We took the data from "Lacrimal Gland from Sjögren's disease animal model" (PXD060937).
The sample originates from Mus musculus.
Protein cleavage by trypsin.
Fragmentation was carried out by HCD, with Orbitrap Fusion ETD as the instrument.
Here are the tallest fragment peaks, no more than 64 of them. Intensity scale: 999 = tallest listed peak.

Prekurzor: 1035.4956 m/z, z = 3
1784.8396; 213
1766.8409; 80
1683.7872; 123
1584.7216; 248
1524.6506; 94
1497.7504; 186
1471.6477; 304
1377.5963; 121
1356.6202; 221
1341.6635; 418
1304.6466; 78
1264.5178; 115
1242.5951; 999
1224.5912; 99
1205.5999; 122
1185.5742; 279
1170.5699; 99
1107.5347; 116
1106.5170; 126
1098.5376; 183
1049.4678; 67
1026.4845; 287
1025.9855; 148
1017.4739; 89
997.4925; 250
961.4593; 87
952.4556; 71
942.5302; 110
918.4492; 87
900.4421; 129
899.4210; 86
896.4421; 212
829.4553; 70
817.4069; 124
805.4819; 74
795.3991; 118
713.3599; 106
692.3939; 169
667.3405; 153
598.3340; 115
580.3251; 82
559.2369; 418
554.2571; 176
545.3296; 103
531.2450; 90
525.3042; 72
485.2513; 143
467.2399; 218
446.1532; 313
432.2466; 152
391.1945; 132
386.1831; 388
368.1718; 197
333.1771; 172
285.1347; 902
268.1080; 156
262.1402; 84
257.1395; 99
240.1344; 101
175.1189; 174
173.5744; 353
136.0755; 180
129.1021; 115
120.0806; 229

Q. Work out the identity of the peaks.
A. [(1242.60, "y11+"), (559.24, "b6+"), (1341.66, "y12+"), (446.15, "b5+"), (1185.57, "y10+"), (997.49, "y8+"), (896.44, "y7+"), (1497.75, "y14+"), (1098.54, "y9+"), (136.08, "Y immonium"), (554.26, "y4+"), (175.12, "y1+"), (667.34, "y5+"), (391.19, "y3+"), (795.40, "y6+"), (240.13, "int. PAA"), (1224.59, "y11-H2O+"), (531.25, "a6+"), (525.30, "int. PLSNL")]

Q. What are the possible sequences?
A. GC[+45.9877]PAALPLSNLYETMGVVGSTTTQLYTDR
Estimated confidence: confident
Likely also present: FHTVIDGEC[+45.9877]SEIFLVADK/2 at m/z 1034.99, with y2+ 262.14, b2+ 285.13, y3+ 333.18, b3+ 386.18, y4+ 432.25, b4+ 485.25, y5+ 545.33, b5+ 598.33, y6+ 692.39, b6+ 713.36, y7+ 805.48, b8+ 899.42, y12+ 1356.62, y13+ 1471.65, b13+ 1524.65, y14+ 1584.72, y15+ 1683.79, y16+ 1784.84